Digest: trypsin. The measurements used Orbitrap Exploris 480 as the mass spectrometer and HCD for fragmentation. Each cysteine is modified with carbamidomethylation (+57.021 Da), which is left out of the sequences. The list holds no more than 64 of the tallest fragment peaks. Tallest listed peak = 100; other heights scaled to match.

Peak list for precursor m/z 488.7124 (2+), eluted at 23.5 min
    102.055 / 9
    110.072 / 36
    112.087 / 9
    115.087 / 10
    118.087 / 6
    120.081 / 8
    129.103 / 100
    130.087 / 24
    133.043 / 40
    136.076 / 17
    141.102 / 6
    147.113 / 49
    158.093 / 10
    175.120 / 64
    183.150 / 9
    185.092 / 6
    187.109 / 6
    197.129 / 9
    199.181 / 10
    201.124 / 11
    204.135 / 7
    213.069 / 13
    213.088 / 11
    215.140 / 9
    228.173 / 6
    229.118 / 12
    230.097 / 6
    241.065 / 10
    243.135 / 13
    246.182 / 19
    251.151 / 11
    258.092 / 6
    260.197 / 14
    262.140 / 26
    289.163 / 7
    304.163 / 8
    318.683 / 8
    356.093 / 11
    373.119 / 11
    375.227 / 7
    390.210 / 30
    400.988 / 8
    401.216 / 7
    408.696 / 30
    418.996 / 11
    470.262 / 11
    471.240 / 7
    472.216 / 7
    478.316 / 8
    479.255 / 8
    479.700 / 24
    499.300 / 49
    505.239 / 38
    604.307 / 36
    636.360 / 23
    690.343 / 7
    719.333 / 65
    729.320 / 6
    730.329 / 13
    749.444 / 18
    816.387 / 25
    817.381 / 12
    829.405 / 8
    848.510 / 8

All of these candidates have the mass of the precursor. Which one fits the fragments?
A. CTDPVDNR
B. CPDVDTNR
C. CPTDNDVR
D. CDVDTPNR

Option B. Count the b and y ions that match: 4 for A, 10 for B, 5 for C and 4 for D.

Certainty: high, 99%
Ions assigned: {"imm. R-17": 112.087, "a1": 133.043, "y1-17": 158.093, "y1": 175.120, "a2": 230.097, "b2": 258.092, "y2": 289.163, "b3": 373.119, "y3": 390.210, "y7^2+": 408.696, "y4": 505.239, "y5": 604.307, "y6": 719.333, "y7": 816.387}